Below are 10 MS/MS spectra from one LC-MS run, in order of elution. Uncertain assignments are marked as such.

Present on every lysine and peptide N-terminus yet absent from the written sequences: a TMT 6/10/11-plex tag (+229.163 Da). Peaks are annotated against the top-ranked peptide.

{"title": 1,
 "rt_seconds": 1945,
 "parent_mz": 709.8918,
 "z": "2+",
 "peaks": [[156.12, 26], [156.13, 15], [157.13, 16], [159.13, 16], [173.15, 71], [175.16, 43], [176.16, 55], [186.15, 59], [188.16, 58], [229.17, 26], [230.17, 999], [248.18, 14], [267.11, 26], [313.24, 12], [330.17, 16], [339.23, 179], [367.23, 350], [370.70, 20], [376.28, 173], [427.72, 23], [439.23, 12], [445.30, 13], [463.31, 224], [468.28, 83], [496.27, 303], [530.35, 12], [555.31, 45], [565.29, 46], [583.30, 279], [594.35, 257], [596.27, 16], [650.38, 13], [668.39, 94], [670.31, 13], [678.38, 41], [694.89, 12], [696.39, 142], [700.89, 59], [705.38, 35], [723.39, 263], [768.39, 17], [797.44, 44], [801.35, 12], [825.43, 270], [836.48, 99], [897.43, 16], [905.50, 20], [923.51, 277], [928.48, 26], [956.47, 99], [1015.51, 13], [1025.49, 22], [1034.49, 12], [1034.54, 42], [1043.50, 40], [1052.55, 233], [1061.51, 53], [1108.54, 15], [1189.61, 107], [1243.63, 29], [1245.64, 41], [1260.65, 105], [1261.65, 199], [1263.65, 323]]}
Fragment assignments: 376.28 y1 +K | 463.31 y2 +S | 594.35 y3 +M | 723.39 y4 +E | 836.48 y5 +I | 923.51 y6 +S | 1052.55 y7 +E | 367.23 b1 +H | 496.27 b2 +E | 583.30 b3 +S | 696.39 b4 +I | 825.43 b5 +E | 956.47 b6 +M | 1043.50 b7 +S | 445.30 y2-H2O | 705.38 y4-H2O | 905.50 y6-H2O | 1034.54 y7-H2O | 565.29 b3-H2O | 678.38 b4-H2O | 1025.49 b7-H2O | 339.23 a1 | 468.28 a2 | 555.31 a3 | 668.39 a4 | 797.44 a5 | 928.48 a6 | 1015.51 a7 | 700.89 parent-H2O^2+ | 330.17 int. ESI | 230.17 intact tag
Top hit: HESIEMSK
Probability: 99%
Other candidates: nothing close
Molecular formula: C55[13C]8H105N13[15N]2O19S
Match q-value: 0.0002

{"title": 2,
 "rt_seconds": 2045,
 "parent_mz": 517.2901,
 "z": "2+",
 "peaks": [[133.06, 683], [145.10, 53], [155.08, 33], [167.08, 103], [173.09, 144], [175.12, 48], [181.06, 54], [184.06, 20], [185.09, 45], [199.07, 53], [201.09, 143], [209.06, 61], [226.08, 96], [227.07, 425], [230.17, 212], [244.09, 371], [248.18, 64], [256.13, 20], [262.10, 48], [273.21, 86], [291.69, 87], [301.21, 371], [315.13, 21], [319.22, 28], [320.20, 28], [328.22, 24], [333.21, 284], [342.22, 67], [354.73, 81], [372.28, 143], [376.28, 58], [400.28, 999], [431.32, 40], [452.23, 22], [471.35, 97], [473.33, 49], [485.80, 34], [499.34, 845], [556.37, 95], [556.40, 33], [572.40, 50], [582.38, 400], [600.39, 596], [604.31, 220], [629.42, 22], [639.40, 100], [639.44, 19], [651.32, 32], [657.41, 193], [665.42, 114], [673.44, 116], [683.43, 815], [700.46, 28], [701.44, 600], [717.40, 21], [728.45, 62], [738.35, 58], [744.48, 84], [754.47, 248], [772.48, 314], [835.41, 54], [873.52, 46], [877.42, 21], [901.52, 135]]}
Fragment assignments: 133.06 y1 +N | 262.10 y2 +E | 301.21 b1 +A | 400.28 b2 +V | 499.34 b3 +V | 600.39 b4 +T | 701.44 b5 +T | 772.48 b6 +A | 901.52 b7 +E | 244.09 y2-H2O | 315.13 y3-H2O | 582.38 b4-H2O | 683.43 b5-H2O | 754.47 b6-H2O | 273.21 a1 | 372.28 a2 | 471.35 a3 | 572.40 a4 | 673.44 a5 | 744.48 a6 | 873.52 a7 | 145.10 int. TA-CO | 155.08 int. TA-H2O | 173.09 int. TA | 201.09 int. AE | 230.17 intact tag
Top hit: AVVTTAEN
Probability: 95%
Other candidates: nothing close
Molecular formula: C41[13C]4H77N10[15N]O16
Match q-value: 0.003
Protein match: Lysophosphatidylcholine acyltransferase (LPCAT, Q0KHU5)

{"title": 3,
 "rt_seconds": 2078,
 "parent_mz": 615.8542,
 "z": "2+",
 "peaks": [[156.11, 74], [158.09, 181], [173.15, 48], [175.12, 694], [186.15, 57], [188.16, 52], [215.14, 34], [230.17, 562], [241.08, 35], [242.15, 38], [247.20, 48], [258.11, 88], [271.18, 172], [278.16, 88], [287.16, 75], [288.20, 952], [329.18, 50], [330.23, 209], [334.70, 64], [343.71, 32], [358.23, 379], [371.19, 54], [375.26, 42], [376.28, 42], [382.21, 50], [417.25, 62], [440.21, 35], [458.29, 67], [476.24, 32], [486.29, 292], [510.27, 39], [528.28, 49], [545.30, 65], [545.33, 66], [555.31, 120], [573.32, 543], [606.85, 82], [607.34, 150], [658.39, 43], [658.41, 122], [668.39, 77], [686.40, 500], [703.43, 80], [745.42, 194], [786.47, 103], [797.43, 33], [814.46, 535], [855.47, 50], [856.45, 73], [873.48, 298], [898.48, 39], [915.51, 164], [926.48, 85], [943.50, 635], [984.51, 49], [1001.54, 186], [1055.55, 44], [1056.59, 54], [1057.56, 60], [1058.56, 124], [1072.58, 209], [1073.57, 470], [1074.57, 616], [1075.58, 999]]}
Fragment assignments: 175.12 y1 +R | 288.20 y2 +L | 417.25 y3 +E | 545.30 y4 +Q | 658.39 y5 +L | 873.48 y7 +TN | 358.23 b1 +Q | 573.32 b3 +TN | 686.40 b4 +L | 814.46 b5 +Q | 943.50 b6 +E | 1056.59 b7 +L | 158.09 y1-NH3 | 271.18 y2-NH3 | 528.28 y4-NH3 | 855.47 y7-H2O | 856.45 y7-NH3 | 555.31 b3-H2O | 668.39 b4-H2O | 797.43 b5-NH3 | 926.48 b6-NH3 | 330.23 a1 | 545.33 a3 | 658.41 a4 | 786.47 a5 | 915.51 a6 | 606.85 parent-H2O^2+ | 607.34 parent-NH3^2+ | 242.15 int. LQ | 258.11 int. QE | 329.18 int. TNL | 371.19 int. LQE | 230.17 intact tag
Top hit: QTNLQELR
Probability: 50%
Other candidates: QTNLEQLR (10%)
These differ by one swap of neighbours.

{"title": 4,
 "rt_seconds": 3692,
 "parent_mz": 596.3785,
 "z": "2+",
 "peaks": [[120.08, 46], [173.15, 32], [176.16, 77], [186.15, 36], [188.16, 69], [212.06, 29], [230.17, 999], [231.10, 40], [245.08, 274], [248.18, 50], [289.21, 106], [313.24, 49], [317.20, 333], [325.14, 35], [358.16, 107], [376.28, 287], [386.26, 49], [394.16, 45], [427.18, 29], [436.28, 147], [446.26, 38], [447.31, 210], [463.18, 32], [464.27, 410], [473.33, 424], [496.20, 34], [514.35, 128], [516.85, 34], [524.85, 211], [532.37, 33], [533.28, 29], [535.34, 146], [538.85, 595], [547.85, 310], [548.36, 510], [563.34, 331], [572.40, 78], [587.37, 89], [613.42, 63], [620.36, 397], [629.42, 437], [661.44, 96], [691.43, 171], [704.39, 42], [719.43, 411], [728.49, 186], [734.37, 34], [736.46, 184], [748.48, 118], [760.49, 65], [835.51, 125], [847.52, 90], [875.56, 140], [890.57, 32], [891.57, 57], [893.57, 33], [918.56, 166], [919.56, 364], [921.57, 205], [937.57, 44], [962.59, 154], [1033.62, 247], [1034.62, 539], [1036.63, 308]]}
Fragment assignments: none
Top hit: unidentified

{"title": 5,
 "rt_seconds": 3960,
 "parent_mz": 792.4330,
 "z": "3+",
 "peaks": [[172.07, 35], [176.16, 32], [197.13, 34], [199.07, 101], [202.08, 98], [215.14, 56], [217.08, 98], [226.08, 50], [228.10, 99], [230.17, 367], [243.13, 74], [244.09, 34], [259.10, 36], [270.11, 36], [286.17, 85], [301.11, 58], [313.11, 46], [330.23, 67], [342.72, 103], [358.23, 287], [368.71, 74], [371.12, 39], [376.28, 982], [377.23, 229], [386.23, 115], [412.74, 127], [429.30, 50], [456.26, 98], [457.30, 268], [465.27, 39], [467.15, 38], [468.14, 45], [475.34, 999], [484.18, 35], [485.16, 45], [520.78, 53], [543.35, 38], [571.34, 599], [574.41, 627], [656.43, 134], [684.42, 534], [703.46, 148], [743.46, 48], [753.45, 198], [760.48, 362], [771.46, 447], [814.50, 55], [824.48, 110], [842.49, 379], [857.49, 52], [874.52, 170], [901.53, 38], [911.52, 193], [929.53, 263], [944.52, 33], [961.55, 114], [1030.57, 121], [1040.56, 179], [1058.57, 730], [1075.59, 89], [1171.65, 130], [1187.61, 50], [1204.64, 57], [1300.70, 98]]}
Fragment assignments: 376.28 y1 +K | 475.34 y2 +V | 574.41 y3 +V | 703.46 y4 +E | 760.48 y5 +G | 874.52 y6 +N | 961.55 y7 +S | 1075.59 y8 +N | 1204.64 y9 +E | 358.23 b1 +Q | 457.30 b2 +V | 571.34 b3 +N | 684.42 b4 +L | 771.46 b5 +S | 842.49 b6 +A | 929.53 b7 +S | 1058.57 b8 +E | 1171.65 b9 +I | 1300.70 b10 +E | 857.49 y6-NH3 | 944.52 y7-NH3 | 1187.61 y9-NH3 | 753.45 b5-H2O | 824.48 b6-H2O | 911.52 b7-H2O | 1040.56 b8-H2O | 330.23 a1 | 429.30 a2 | 543.35 a3 | 656.43 a4 | 743.46 a5 | 814.50 a6 | 901.53 a7 | 1030.57 a8 | 172.07 int. NG | 199.07 int. SE-H2O | 202.08 int. NS | 215.14 int. EI-CO | 217.08 int. SE | 226.08 int. EN-H2O | 243.13 int. EI | 244.09 int. EN | 259.10 int. SNG | 301.11 int. NGE | 230.17 intact tag
Top hit: QVNLSASEIENSNGEVVK
Probability: 99%
Other candidates: nothing close
Molecular formula: C95[13C]8H173N25[15N]2O36
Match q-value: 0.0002

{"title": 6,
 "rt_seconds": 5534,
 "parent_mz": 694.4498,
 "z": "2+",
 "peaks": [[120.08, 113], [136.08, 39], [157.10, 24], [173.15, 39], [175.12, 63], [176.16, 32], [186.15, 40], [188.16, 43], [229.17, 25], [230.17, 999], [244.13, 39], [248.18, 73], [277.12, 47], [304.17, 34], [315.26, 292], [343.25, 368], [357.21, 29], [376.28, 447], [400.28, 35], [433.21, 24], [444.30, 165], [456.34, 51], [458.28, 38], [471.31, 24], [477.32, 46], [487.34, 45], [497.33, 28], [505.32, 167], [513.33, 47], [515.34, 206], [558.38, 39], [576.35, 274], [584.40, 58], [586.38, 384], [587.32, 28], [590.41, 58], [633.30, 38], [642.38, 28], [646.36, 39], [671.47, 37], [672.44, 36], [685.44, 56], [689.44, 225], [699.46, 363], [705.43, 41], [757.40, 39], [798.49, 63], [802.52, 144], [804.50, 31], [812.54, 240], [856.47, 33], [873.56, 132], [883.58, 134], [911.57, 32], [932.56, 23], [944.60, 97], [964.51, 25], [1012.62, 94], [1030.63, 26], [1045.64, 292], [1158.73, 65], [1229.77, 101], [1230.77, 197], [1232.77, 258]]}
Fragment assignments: 376.28 y1 +K | 505.32 y2 +E | 576.35 y3 +A | 689.44 y4 +L | 802.52 y5 +I | 1045.64 y8 +SGV | 343.25 b1 +L | 586.38 b4 +SGV | 699.46 b5 +I | 812.54 b6 +L | 883.58 b7 +A | 1012.62 b8 +E | 315.26 a1 | 558.38 a4 | 671.47 a5 | 685.44 parent-H2O^2+ | 157.10 int. GV | 244.13 int. SGV | 357.21 int. SGVI | 230.17 intact tag
Top hit: LSGVILAEK
Probability: 50%
Other candidates: SLGVILAEK (25%)
These differ by one swap of neighbours.

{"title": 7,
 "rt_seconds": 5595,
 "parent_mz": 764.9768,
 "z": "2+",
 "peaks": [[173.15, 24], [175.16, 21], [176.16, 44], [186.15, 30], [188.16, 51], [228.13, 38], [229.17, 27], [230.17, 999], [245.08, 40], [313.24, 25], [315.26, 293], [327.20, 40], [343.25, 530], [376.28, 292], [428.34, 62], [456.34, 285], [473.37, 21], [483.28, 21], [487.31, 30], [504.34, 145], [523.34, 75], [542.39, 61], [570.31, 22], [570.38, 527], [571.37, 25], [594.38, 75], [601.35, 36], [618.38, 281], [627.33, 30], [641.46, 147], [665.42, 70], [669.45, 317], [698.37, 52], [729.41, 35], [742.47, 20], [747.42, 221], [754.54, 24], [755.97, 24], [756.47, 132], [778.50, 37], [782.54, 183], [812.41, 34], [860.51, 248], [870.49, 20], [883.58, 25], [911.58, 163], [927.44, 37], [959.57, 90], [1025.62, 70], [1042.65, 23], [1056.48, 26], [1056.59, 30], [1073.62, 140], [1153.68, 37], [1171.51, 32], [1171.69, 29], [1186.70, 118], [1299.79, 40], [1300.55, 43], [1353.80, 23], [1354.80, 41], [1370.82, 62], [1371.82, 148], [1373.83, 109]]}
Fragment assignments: 376.28 y1 +K | 504.34 y3 +GA | 959.57 y7 | 1073.62 y8 +N | 1186.70 y9 +I | 343.25 b1 +L | 456.34 b2 +I | 570.38 b3 +N | 1025.62 b7 | 1153.68 b9 +GA | 487.31 y3-NH3 | 1056.59 y8-NH3 | 315.26 a1 | 428.34 a2 | 542.39 a3 | 755.97 parent-H2O^2+ | 756.47 parent-NH3^2+ | 228.13 int. IN | 230.17 intact tag
Top hit: LINDNLLGAK
Probability: 60%
Other candidates: nothing close

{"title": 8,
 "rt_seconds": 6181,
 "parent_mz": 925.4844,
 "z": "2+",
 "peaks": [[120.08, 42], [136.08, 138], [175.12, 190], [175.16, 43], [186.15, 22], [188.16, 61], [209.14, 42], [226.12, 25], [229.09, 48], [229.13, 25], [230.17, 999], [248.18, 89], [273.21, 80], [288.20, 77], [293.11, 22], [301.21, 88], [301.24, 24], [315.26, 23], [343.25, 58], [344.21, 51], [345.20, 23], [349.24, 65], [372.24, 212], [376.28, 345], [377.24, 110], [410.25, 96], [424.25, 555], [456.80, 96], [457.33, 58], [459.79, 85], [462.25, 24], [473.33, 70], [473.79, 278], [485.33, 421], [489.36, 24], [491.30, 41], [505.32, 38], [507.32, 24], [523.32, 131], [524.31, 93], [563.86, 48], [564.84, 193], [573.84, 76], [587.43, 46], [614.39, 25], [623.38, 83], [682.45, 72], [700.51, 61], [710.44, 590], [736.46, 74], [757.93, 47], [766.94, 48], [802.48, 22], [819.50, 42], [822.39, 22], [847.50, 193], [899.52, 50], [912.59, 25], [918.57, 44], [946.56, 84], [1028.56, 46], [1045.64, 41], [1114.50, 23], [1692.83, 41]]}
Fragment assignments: 175.12 y1 +R | 822.39 y8 | 1114.50 y10 +YE | 377.24 b1 +F | 524.31 b2 +F | 623.38 b3 +V | 736.46 b4 +L | 899.52 b5 +Y | 1028.56 b6 +E | 229.13 y2-NH3 | 349.24 a1 | 120.08 imm. F | 136.08 imm. Y | 230.17 intact tag
Top hit: FFVLYEETSTSAAR
Probability: 80%
Other candidates: nothing close

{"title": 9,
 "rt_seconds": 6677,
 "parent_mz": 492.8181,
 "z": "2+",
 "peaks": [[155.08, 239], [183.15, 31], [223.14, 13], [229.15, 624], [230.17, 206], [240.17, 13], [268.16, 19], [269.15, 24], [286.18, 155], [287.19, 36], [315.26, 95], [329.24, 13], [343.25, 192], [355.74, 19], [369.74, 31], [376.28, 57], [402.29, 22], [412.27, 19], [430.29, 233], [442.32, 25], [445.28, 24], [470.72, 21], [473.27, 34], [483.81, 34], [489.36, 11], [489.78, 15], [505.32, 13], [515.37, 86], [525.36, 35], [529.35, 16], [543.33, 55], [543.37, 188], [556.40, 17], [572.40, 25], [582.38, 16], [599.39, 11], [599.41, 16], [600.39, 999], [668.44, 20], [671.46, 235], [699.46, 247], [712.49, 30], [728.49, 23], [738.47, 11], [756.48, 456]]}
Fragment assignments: none
Top hit: no reliable match

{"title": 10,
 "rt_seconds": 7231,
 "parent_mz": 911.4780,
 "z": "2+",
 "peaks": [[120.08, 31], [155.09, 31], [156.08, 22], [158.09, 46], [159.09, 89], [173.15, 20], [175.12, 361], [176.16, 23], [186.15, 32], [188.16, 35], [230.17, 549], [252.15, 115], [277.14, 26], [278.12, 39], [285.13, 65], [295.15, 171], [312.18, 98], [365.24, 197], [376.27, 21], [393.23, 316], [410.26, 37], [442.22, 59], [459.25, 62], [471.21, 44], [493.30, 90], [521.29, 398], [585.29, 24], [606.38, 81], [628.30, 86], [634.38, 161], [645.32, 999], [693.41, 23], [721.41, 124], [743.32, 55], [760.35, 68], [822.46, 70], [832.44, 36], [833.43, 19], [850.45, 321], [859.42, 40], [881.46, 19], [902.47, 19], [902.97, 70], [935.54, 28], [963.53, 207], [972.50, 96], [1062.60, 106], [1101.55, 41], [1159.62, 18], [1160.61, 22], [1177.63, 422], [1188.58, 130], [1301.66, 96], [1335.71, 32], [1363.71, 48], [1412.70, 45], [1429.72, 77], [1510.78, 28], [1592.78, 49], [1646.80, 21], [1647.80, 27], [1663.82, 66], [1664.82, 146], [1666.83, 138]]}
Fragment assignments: 175.12 y1 +R | 312.18 y2 +H | 459.25 y3 +F | 645.32 y4 +W | 760.35 y5 +D | 859.42 y6 +V | 972.50 y7 +L | 1101.55 y8 +E | 1188.58 y9 +S | 1301.66 y10 +L | 1429.72 y11 +Q | 393.23 b1 +Y | 521.29 b2 +Q | 634.38 b3 +L | 721.41 b4 +S | 850.45 b5 +E | 963.53 b6 +L | 1062.60 b7 +V | 1177.63 b8 +D | 1363.71 b9 +W | 1510.78 b10 +F | 158.09 y1-NH3 | 295.15 y2-NH3 | 442.22 y3-NH3 | 628.30 y4-NH3 | 743.32 y5-NH3 | 1412.70 y11-NH3 | 832.44 b5-H2O | 833.43 b5-NH3 | 1159.62 b8-H2O | 1160.61 b8-NH3 | 365.24 a1 | 493.30 a2 | 606.38 a3 | 693.41 a4 | 822.46 a5 | 935.54 a6 | 1335.71 a9 | 902.47 parent-H2O^2+ | 902.97 parent-NH3^2+ | 285.13 int. FH | 471.21 int. WFH | 120.08 imm. F | 159.09 imm. W | 230.17 intact tag
Top hit: YQLSELVDWFHR
Probability: 99%
Other candidates: nothing close
Molecular formula: C83[13C]4H125N20[15N]O22
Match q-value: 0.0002

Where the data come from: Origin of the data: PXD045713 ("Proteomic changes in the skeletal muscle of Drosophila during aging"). The sample derives from Drosophila melanogaster. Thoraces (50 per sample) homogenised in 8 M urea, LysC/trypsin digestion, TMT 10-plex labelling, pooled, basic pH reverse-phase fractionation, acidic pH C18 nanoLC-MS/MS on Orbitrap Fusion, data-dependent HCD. Sample conditions: run type: fraction series; strain: w1118; material: thorax (skeletal muscle), male; mixed conditions: age 1 week and 8 weeks; fraction: 9. Digested with trypsin. Note that the data were acquired on Orbitrap Fusion with HCD fragmentation.